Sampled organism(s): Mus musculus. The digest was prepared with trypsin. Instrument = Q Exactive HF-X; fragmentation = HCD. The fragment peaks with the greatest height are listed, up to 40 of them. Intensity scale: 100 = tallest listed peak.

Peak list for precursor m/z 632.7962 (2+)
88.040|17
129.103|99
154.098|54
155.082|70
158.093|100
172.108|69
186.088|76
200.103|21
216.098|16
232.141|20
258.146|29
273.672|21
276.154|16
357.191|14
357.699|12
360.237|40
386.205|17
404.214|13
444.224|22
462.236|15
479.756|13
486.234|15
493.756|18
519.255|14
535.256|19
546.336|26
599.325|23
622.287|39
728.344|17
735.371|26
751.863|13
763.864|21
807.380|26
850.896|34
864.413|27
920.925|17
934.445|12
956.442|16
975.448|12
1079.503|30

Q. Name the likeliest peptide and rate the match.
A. NASQELSMEQK
Reliability: 99%

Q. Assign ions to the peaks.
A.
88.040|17 ?
129.103|99 y1-H2O
154.098|54 ?
155.082|70 ?
158.093|100 a2
172.108|69 ?
186.088|76 b2
200.103|21 ?
216.098|16 ?
232.141|20 ?
258.146|29 y2-NH3
273.672|21 ?
276.154|16 ?
357.191|14 ?
357.699|12 ?
360.237|40 ?
386.205|17 y3-H2O
404.214|13 y3
444.224|22 ?
462.236|15 ?
479.756|13 ?
486.234|15 ?
493.756|18 ?
519.255|14 ?
535.256|19 y4
546.336|26 ?
599.325|23 ?
622.287|39 y5
728.344|17 ?
735.371|26 y6
751.863|13 ?
763.864|21 ?
807.380|26 ?
850.896|34 ?
864.413|27 y7
920.925|17 ?
934.445|12 ?
956.442|16 ?
975.448|12 y8-NH3
1079.503|30 y9

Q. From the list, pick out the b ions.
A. b2.

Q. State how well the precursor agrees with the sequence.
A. We calculate m/z 632.7955, so the error is +1.1 ppm.

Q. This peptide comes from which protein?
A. PHD finger protein 14 (Phf14, Q9D4H9), residues 927 to 937.